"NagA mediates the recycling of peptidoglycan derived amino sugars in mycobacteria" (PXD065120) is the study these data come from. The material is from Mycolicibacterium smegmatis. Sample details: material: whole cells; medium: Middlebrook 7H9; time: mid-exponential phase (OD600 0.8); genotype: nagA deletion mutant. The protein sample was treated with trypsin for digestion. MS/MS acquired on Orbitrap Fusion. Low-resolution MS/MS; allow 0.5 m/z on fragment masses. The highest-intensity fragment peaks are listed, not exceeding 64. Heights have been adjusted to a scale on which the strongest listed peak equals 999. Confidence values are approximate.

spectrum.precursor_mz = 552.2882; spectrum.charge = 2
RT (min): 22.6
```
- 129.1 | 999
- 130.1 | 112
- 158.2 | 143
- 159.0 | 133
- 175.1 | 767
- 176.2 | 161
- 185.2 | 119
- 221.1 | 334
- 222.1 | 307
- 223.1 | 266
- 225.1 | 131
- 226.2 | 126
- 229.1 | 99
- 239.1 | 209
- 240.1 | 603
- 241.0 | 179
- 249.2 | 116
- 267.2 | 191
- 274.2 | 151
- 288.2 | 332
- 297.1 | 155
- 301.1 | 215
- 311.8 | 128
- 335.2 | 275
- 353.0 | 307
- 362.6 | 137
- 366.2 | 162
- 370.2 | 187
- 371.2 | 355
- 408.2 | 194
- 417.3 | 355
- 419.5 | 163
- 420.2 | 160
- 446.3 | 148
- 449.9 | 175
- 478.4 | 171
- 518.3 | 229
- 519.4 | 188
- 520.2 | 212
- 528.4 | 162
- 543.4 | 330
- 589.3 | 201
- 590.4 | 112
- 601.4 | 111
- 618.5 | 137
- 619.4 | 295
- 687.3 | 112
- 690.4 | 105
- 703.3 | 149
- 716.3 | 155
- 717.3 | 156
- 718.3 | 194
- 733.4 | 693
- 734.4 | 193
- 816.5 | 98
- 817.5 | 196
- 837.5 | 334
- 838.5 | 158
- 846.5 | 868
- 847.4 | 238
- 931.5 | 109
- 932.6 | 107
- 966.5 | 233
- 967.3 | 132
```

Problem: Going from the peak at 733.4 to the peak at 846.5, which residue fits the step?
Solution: gap=113.1; residue=leucine or isoleucine (L/I); residue mass=113.1

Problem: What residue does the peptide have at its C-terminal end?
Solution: R, that is, arginine.

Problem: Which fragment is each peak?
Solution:
- y1-NH3, 158.2
- y1, 175.1
- b2-H2O, 240.1
- y2, 288.2
- b3, 371.2
- y3, 417.3
- p-H2O^2, 543.4
- y5-H2O, 601.4
- y5, 619.4
- b6, 687.3
- y6, 733.4
- y6 iso1, 734.4
- b7, 816.5
- y7, 846.5
- y7 iso1, 847.4

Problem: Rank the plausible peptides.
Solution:
- EKLNSDELR | secure

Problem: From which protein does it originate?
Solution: HBHA-like protein (MSMEG_0919, Q3I5Q7), residues 75 to 83.